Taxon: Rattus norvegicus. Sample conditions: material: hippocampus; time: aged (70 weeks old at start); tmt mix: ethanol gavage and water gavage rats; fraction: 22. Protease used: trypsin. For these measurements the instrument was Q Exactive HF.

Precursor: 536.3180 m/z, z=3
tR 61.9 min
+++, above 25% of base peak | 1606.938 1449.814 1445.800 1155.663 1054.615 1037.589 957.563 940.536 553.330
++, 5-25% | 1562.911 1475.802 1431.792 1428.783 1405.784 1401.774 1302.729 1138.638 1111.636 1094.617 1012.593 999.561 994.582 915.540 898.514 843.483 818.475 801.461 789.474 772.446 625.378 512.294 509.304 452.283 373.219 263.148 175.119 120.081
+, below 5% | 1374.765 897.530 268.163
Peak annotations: 175.12 -> y1, 373.22 -> y3, 789.47 -> y6, 957.56 -> y8, 1054.62 -> y9, 1155.66 -> y10, 452.28 -> b1, 553.33 -> b2, 818.48 -> b5, 512.29 -> y4-NH3, 625.38 -> y5-NH3, 772.45 -> y6-NH3, 843.48 -> y7-NH3, 940.54 -> y8-NH3, 1037.59 -> y9-NH3, 1138.64 -> y10-NH3, 1606.94 -> p, 120.08 -> imm F
Top hit: [TMTpro]-FTPPAFIRPTR
Match probability: 0.99
Lower-ranked matches: none close
Modified residues: a TMTpro tag on the N-terminus
Calculated mass: 1605.9316 Da
Precursor mass error: +0.4 ppm
Cleavages seen: 6 of 10
Organism: Rattus norvegicus
Precursor neutral mass: 1605.932 Da
Order taken from the database: P4-A5, F6-R8, P9-T10